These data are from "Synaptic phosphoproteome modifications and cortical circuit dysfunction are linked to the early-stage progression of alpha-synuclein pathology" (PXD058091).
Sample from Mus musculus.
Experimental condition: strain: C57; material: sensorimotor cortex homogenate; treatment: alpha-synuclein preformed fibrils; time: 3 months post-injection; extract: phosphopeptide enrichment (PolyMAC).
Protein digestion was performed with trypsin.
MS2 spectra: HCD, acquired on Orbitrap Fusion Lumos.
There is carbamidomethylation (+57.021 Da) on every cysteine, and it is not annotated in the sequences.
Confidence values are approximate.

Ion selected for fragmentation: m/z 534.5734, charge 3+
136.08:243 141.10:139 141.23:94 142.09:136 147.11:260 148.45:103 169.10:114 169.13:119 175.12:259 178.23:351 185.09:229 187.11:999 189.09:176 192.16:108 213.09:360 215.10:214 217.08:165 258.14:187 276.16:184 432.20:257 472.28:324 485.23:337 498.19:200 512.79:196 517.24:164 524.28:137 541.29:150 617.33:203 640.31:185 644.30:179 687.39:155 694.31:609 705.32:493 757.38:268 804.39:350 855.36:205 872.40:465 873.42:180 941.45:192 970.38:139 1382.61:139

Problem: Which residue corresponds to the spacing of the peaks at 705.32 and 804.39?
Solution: Observed 99.07, residue mass 99.07, matched to valine (V).

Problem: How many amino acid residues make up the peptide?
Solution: Peptide length = 13 residues.

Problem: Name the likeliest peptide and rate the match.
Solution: DVSEETHVCLPCR
Confidence: 99%

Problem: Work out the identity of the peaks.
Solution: {"y1": 175.12, "a2": 187.11, "b2": 215.10, "y3": 432.20, "y11^2": 694.31, "y5": 705.32, "y6": 804.39, "y7": 941.45}

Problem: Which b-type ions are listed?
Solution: b2.